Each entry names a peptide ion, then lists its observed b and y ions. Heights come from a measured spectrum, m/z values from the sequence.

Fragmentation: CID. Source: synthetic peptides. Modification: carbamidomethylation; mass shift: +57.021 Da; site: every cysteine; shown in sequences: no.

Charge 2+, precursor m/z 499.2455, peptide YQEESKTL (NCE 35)
233.15	12	y2
292.13	55	b2
361.24	4	y3
383.17	1	b6++
417.71	5	y7++
421.17	12	b3
433.70	7	b7++
448.28	11	y4
550.21	7	b4
577.32	16	y5
637.25	5	b5
706.36	100	y6
765.34	22	b6
834.42	3	y7
866.39	14	b7

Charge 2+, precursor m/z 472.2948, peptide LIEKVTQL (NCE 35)
227.18	36	b2
242.66	4	b4++
260.16	6	y2
356.22	5	b3
359.21	2	y6++
361.21	5	y3
406.75	26	b7++
415.75	8	y7++
460.28	3	y4
484.31	3	b4
583.38	6	b5
588.37	8	y5
684.43	12	b6
717.41	100	y6
812.49	23	b7
830.50	4	y7

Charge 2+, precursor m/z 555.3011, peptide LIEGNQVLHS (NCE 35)
227.18	20	b2
243.11	6	y2
292.16	2	y5++
349.19	4	y6++
356.22	15	b3
413.24	3	b4
442.22	20	y8++
455.26	17	y4
498.76	11	y9++
502.78	46	b9++
527.28	56	b5
583.32	4	y5
655.34	10	b6
697.36	7	y6
754.38	41	y7
867.49	6	b8
883.43	100	y8
996.51	3	y9

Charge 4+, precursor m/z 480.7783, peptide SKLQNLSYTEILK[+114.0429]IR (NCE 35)
175.12	5	y1
215.15	1	y4+++
216.13	3	b2
229.14	2	b4++
252.84	2	y5+++
265.67	3	y3++
286.16	5	b5++
288.20	12	y2
295.86	5	y6+++
322.22	8	y4++
329.22	32	b3
342.71	34	b6++
378.76	11	y5++
383.89	9	y8+++
386.22	15	b7++
412.90	9	y9+++
443.28	9	y6++
450.60	9	y10+++
457.28	9	b4
467.75	6	b8++
488.61	1	y11+++
493.80	11	y7++
518.28	3	b9++
530.34	19	y3
531.30	8	y12+++
544.97	3	b13+++
568.99	12	y13+++
571.32	16	b5
575.33	70	y8++
582.80	8	b10++
611.69	2	y14+++
618.85	100	y9++
639.34	5	b11++
643.42	11	y4
675.39	9	y10++
684.40	5	b6
695.88	2	b12++
732.41	3	y11++
756.51	3	y5
771.44	2	b7
816.95	1	b13++
885.55	1	y6

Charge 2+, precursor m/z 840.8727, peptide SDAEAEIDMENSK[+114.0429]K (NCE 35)
274.10	2	b3
389.25	8	y2
403.15	11	b4
474.18	11	b5
476.28	13	y3
483.22	4	y7++
539.76	9	y8++
590.33	25	y4
603.23	29	b6
604.28	5	y9++
639.80	16	y10++
704.32	6	y11++
716.31	17	b7
719.37	23	y5
739.84	52	y12++
767.82	7	b13++
797.36	11	y13++
831.34	34	b8
850.41	24	y6
962.38	12	b9
965.44	100	y7
1078.52	62	y8
1091.42	6	b10
1205.46	4	b11
1207.56	31	y9
1278.60	27	y10
1292.49	4	b12
1407.64	2	y11
1534.63	8	b13

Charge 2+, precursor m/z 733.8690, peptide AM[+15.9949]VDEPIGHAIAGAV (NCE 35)
219.08	1	b2
246.14	2	y3
317.18	9	y4
318.15	3	b3
348.20	1	y8++
430.27	1	y5
433.18	5	b4
483.72	2	b9++
501.30	2	y6
517.79	3	y11++
519.24	3	b10++
562.22	14	b5
575.78	6	b11++
611.30	22	b12++
624.83	7	y13++
638.36	3	y7
639.81	29	b13++
659.27	2	b6
675.33	100	b14++
695.38	13	y8
698.35	3	y14++
772.35	8	b7
829.38	1	b8
905.52	23	y10
966.43	2	b9
1034.56	6	y11
1037.47	3	b10
1149.59	8	y12
1150.56	38	b11
1221.59	16	b12
1248.66	7	y13
1278.61	2	b13

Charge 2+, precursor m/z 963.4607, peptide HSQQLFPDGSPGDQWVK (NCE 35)
353.16	4	b3
432.26	4	y3
481.22	8	b4
560.32	20	y4
594.30	20	b5
626.29	4	b12++
683.80	12	b13++
723.36	16	y13++
732.37	8	y6
741.37	76	b6
747.83	8	b14++
829.42	36	y7
840.87	12	b15++
890.41	16	b16++
916.45	8	y8
953.45	76	b8
973.47	40	y9
1010.47	4	b9
1088.50	8	y10
1097.50	24	b10
1185.55	100	y11
1332.62	32	y12
1366.60	20	b13
1445.71	8	y13
1494.66	8	b14
1680.74	4	b15
1779.81	4	b16

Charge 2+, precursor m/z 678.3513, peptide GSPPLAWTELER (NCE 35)
523.29	2	b6
606.32	100	y10++
647.34	3	y5
649.84	1	y11++
709.37	1	b7
833.42	4	y6
904.45	2	y7
1114.59	3	y9

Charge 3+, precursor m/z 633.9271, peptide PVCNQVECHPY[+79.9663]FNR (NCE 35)
197.13	7	b2
289.16	1	y2
340.13	2	y4++
357.16	9	b3
388.66	23	y5++
436.23	2	y3
457.19	7	y6++
471.20	5	b4
537.20	13	y7++
562.73	20	b9++
599.26	9	b5
601.73	40	y8++
611.26	17	b10++
651.26	18	y9++
679.26	3	y4
698.33	8	b6
715.29	1	y10++
732.78	1	b11++
772.31	33	y11++
776.31	49	y5
806.31	2	b12++
827.37	7	b7
852.33	100	y12++
863.33	6	b13++
901.86	25	y13++
913.37	3	y6
987.40	3	b8
1073.40	4	y7
1124.46	5	b9
1202.44	3	y8
1301.51	1	y9

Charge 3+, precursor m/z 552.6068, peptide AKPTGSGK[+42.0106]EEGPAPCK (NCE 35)
200.14	14	b2
228.13	1	b5++
286.65	22	y5++
307.14	4	y2
315.16	9	y6++
379.68	3	y7++
385.21	5	b8++
398.24	3	b4
404.20	83	y3
444.20	4	y8++
449.74	12	b9++
455.26	2	b5
475.23	7	y4
514.26	36	b10++
529.25	4	y9++
542.77	53	b11++
572.29	65	y5
591.29	2	b12++
599.31	2	b7
601.28	2	y11++
626.81	24	b13++
629.31	55	y6
629.79	20	y12++
675.34	1	b14++
680.31	1	y13++
728.84	100	y14++
755.35	22	b15++
758.35	21	y7
769.42	10	b8
887.39	12	y8
898.46	10	b9
1027.51	7	b10
1084.53	8	b11

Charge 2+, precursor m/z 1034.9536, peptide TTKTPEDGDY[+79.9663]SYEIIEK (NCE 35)
331.20	6	b3
389.24	12	y3
415.70	1	b8++
432.25	31	b4
502.32	12	y4
529.30	1	b5
562.75	1	y8++
620.26	1	y9++
631.37	3	y5
658.34	4	b6
706.29	1	y11++
719.77	1	b12++
770.81	14	y12++
773.37	42	b7
784.30	4	b13++
794.43	6	y6
819.33	13	y13++
830.39	4	b8
840.84	5	b14++
869.86	22	y14++
881.46	6	y7
897.38	4	b15++
933.91	21	y15++
945.42	17	b9
961.90	12	b16++
984.43	3	y16++
1124.49	22	y8
1188.45	4	b10
1239.52	4	y9
1275.48	2	b11
1296.54	100	y10
1411.57	20	y11
1438.54	3	b12
1540.61	8	y12
1567.58	12	b13
1637.66	91	y13
1680.67	14	b14
1738.71	18	y14
1793.75	9	b15
1922.79	2	b16

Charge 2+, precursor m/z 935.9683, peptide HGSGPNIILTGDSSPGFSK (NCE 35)
282.12	2	b3
339.14	6	b4
381.21	5	y3
438.23	5	y4
441.20	4	y9++
491.73	4	y10++
495.77	1	b10++
524.28	1	b11++
535.29	91	y5
548.27	1	y11++
550.24	6	b6
581.80	2	b12++
604.81	2	y12++
622.32	18	y6
625.31	1	b13++
661.35	2	y13++
663.32	33	b7
709.35	87	y7
717.35	4	b15++
718.38	6	y14++
766.90	2	y15++
776.40	55	b8
795.41	4	y16++
819.40	2	b17++
824.38	13	y8
838.93	5	y17++
862.92	11	b18++
867.44	29	y18++
881.40	62	y9
889.49	55	b9
982.45	70	y10
990.54	29	b10
1047.56	10	b11
1095.53	100	y11
1162.59	82	b12
1208.62	79	y12
1249.62	13	b13
1321.70	13	y13
1336.65	54	b14
1433.70	2	b15
1435.74	2	y14
1490.72	5	b16
1532.80	11	y15
1589.82	22	y16
1637.79	12	b17
1676.85	30	y17
1724.82	5	b18
1733.87	5	y18

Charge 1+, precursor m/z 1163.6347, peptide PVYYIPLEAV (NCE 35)
360.19	14	b3
523.26	50	b4
528.30	87	y5
636.34	100	b5
641.39	7	y6
733.39	12	b6
804.45	8	y7
846.48	17	b7
967.51	4	y8
975.52	67	b8
1046.56	83	b9

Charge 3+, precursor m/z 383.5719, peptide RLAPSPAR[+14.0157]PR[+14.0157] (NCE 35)
143.60	2	y2++
171.12	2	b3++
189.13	25	y1
219.64	17	b4++
228.66	2	y3++
263.16	2	b5++
264.17	3	y4++
270.19	7	b2
286.19	48	y2
311.69	4	b6++
312.70	20	y5++
341.23	46	b3
347.21	6	b7++
356.22	45	y6++
404.74	49	y7++
432.26	17	b8++
438.28	3	b4
440.26	61	y8++
456.30	3	y3
480.79	16	b9++
496.80	100	y9++
525.31	61	b5
527.34	5	y4
624.39	7	y5
693.40	10	b7
711.43	2	y6
808.48	4	y7